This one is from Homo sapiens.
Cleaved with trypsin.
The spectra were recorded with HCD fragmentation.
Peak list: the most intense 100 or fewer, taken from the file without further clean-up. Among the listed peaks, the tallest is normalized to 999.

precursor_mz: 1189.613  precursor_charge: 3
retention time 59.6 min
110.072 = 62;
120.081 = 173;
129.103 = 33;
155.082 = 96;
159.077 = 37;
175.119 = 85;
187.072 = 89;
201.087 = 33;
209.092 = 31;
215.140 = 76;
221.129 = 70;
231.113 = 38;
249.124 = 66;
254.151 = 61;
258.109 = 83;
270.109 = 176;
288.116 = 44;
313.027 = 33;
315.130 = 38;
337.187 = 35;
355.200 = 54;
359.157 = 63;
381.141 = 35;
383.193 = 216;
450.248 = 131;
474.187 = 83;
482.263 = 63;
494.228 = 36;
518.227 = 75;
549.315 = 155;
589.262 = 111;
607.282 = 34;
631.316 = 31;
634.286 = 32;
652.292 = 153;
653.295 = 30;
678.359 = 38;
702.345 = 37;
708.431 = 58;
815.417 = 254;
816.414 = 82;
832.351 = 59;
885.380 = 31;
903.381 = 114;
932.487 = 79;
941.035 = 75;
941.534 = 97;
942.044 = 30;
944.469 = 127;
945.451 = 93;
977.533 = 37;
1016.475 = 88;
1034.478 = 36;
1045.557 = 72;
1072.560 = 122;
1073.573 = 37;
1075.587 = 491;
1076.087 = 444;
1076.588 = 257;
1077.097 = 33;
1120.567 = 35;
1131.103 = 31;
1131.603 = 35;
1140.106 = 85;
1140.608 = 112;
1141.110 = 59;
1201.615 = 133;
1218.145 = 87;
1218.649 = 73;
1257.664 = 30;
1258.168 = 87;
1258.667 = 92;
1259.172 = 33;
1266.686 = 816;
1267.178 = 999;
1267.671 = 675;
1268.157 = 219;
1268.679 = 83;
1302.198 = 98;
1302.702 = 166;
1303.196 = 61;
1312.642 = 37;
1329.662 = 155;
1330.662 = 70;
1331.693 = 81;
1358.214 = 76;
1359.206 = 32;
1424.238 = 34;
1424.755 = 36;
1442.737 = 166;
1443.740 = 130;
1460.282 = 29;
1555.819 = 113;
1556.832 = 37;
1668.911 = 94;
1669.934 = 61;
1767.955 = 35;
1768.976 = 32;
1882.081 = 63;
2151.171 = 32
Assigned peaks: 175.119 = y1; 450.248 = y3; 549.315 = y4; 678.359 = y5; 815.417 = y6; 944.469 = y7; 1072.560 = y8; 1201.615 = y9; 1329.662 = y10; 1442.737 = y11; 1555.819 = y12; 1668.911 = y13; 1767.955 = y14; 941.035 = y15++; 1075.587 = y18++; 1140.106 = y19++; 1218.145 = y21++; 1266.686 = y22++; 1302.198 = y23++; 215.140 = b2; 1034.478 = b10; 1312.642 = y10-NH3; 1131.103 = y19-H2O++; 1257.664 = y22-H2O++; 1258.168 = y22-NH3++; 631.316 = b6-H2O; 702.345 = b7-H2O; 1016.475 = b10-H2O; 155.082 = int PG; 159.077 = int TG; 187.072 = int GE; 201.087 = int EA; 221.129 = int TF-CO; 231.113 = int TF-H2O; 249.124 = int TF; 254.151 = int PGV; 258.109 = int QE; 270.109 = int PGD; 315.130 = int ADQ; 359.157 = int TGEA; 383.193 = int PGVE; 482.263 = int PGDIV; 110.072 = immonium H; 120.081 = immonium F; 816.414 = y6 isotope; 941.534 = y15++ isotope; 1076.087 = y18++ isotope; 1076.588 = y18++ 2nd isotope; 1077.097 = y18++ 3rd isotope; 1131.603 = y19-H2O++ isotope; 1140.608 = y19++ isotope; 1141.110 = y19++ 2nd isotope; 1218.649 = y21++ isotope; 1258.667 = y22-NH3++ isotope; 1259.172 = y22-NH3++ 2nd isotope; 1267.178 = y22++ isotope; 1267.671 = y22++ 2nd isotope; 1302.702 = y23++ isotope; 1303.196 = y23++ 2nd isotope; 1330.662 = y10 isotope; 1443.740 = y11 isotope; 1556.832 = y12 isotope
Best match: ITFTGEADQAPGVEPGDIVLLLQEKEHEVFQR as its M+1 isotope
Certainty: 0.85
Not ruled out: ITFTGEADQ[Deamidated]APGVEPGDIVLLLQEKEHEVFQR - 0.05
Deamidation and a 13C precursor both add about 1 Da.
Formula: C159H249N41O52 | Cleavages seen: 20 of 31 | Protein's organism: Homo sapiens